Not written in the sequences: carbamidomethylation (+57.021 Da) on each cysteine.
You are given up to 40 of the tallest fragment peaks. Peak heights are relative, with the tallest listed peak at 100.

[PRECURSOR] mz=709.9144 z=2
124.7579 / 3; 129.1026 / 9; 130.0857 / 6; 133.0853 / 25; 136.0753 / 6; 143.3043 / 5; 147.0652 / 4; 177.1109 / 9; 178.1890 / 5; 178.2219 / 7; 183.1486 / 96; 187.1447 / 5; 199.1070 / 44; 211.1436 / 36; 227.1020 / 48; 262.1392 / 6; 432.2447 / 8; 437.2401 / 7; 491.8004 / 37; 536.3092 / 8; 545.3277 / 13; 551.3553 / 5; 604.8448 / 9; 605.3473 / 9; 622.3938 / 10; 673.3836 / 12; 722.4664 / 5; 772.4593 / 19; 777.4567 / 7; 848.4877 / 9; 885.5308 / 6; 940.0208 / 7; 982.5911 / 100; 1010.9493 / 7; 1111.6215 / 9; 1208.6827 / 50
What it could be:
#1 PIPEPLVQLAVDK (0.90)
PTMs: none; Theoretical neutral mass: 1417.8181 Da; Bond coverage: 9 of 12; Measured neutral mass: 1417.814 Da
Annotation: 982.5911 -> y9 | 183.1486 -> a2 | 1208.6827 -> y11 | 227.1020 -> PE internal | 199.1070 -> PE-CO internal | 491.8004 -> y9++ | 211.1436 -> b2 | 772.4593 -> y7 | 545.3277 -> y5 | 673.3836 -> y6 | 622.3938 -> PLVQLA internal | 1111.6215 -> y10 | 605.3473 -> y11++ iso1 | 604.8448 -> y11++ | 129.1026 -> y1-H2O | 536.3092 -> PEPLV internal | 432.2447 -> y4 | 437.2401 -> b4 | 885.5308 -> y8 | 262.1392 -> y2 | 130.0857 -> y1-NH3 | 551.3553 -> PLVQL internal

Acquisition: The sample was obtained from Homo sapiens. Cleavage enzyme: trypsin. Mass spectrometer: Orbitrap Fusion Lumos.